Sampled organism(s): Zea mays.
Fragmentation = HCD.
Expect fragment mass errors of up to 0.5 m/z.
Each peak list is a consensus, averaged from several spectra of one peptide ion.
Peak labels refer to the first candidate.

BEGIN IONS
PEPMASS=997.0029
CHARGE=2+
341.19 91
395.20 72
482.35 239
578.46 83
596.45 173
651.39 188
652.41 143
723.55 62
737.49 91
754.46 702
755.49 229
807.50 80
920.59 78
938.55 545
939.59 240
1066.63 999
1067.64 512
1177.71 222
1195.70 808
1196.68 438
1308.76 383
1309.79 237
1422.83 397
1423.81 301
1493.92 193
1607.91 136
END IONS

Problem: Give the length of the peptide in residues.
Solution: It has 20 residues.

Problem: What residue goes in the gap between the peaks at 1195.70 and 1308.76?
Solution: Observed difference: 113.06. Matching residue: leucine or isoleucine (L/I). Residue mass: 113.08.

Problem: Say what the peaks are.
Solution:
- 596.45: y5
- 754.46: y7 +TG
- 938.55: y9 +LA
- 1066.63: y11 +GA
- 1195.70: y12 +E
- 1308.76: y13 +L
- 1422.83: y14 +N
- 1493.92: y15 +A
- 1607.91: y16 +N
- 578.46: y5-H2O
- 737.49: y7-NH3
- 807.50: y8-H2O
- 920.59: y9-H2O
- 1177.71: y12-H2O
- 482.35: y4 or b5-H2O
- 755.49: y7 iso1
- 939.59: y9 iso1
- 1067.64: y11 iso1
- 1196.68: y12 iso1
- 1309.79: y13 iso1
- 1423.81: y14 iso1

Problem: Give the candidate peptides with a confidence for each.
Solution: {"ANLSNANLEGALATGNTSFK": "99%"}

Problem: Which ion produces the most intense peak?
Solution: The identity of the m/z 1066.63 peak is y11: the last 11 residues (GALATGNTSFK), charge 1+.